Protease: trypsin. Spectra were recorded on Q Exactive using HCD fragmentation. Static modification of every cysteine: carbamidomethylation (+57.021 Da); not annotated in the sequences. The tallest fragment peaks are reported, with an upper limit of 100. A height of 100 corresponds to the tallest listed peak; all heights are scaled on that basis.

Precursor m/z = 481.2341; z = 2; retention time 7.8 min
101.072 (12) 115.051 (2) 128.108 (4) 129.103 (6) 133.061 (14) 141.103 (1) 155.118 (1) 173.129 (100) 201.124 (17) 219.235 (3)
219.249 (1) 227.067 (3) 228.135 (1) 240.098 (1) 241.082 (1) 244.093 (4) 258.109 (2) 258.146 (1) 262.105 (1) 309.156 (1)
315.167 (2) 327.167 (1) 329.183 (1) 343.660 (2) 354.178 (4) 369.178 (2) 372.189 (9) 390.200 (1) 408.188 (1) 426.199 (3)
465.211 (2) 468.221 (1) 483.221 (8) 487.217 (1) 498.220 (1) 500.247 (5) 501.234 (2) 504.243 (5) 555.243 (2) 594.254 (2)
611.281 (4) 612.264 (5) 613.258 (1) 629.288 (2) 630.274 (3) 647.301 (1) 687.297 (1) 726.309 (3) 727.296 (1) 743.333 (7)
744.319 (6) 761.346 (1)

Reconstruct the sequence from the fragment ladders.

Charge 2+ and m/z 481.2341 put the neutral mass of the precursor at 960.454 Da.

We read the y series from the C-terminus, starting from water plus a proton (19.018):
y1 133.061: +114.043 = N
y2 262.105: +129.044 = E
y ion 504.243: +242.138 = a gap (could be E + L/I, or K + N, in either order)
y ion 761.346: +257.103 = a gap (could be A + W, or C(+57.02) + P, or E + Q, in either order)
Remainder from the last y ion to MH+: 200.11 = a gap (could be L/I + S, or T + V, in either order)

b-ion series, N-terminus onward, starting at 1.007 (a proton):
b2 201.124: +200.117 = a gap (could be L/I + S, or T + V, in either order)
b3 329.183: +128.059 = Q

Between the cleavages of b 329.183 and y 504.243, by the precursor mass: 129.04 = E

The steps fix (200.117 Da)QE(242.138 Da)EN, where a mass stands for residues that they leave open.

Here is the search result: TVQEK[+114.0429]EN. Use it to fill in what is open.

- TV: calculated 200.116, observed 200.117
- K[+114.0429]: calculated 242.138, observed 242.138
Total: 960.451 Da calculated, 960.454 Da from the precursor.

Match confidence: 99%
Ions assigned:
ion	m/z
immonium Q	101.072
y1-H2O	115.051
y1	133.061
a2	173.129
b2	201.124
int. VQ	228.135
int. QE-H2O	240.098
y2-H2O	244.093
int. QE	258.109
y2	262.105
b3	329.183
int. EK[+114.0429]-H2O	354.178
int. EK[+114.0429]	372.189
int. EK[+114.0429]E-H2O	483.221
y3-NH3	487.217
int. QEK[+114.0429]	500.247
int. EK[+114.0429]E	501.234
y3	504.243
int. QEK[+114.0429]E	629.288
y5-H2O	743.333
y5-NH3	744.319
y5	761.346